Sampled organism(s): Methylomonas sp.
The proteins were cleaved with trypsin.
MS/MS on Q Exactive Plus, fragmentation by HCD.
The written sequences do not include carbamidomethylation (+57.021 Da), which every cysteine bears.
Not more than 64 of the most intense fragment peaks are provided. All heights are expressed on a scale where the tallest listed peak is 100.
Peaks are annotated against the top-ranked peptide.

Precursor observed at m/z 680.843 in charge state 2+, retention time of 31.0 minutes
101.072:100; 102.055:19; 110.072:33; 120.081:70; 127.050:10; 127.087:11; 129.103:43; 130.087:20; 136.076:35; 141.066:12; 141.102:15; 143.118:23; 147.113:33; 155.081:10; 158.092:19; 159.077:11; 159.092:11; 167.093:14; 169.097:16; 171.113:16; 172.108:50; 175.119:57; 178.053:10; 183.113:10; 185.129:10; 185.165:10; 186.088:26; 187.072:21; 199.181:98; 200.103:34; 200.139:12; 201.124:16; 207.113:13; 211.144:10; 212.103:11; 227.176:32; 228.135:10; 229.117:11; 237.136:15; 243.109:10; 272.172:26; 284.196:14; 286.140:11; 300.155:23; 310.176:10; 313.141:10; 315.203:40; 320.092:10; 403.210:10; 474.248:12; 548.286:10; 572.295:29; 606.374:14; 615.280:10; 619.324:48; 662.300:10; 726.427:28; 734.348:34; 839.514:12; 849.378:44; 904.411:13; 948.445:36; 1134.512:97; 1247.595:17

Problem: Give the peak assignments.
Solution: 102.055 E immonium, 158.092 y1-NH3, 175.119 y1, 199.181 a2, 227.176 b2, 284.196 b3, 286.140 internal-GEV, 300.155 internal-LGE, 548.286 y4, 619.324 y5, 734.348 y6, 849.378 y7, 948.445 y8, 1134.512 y10, 1247.595 y11

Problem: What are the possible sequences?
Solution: ILGEVDDAMLER - 0.99

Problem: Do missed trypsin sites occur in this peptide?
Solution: It has none.

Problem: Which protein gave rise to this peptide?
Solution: Pseudouridine synthase (A1507_10120, A0A177NJ88, Methylomonas koyamae), residues 134 to 145; the same sequence is also encoded elsewhere (other genes: 1).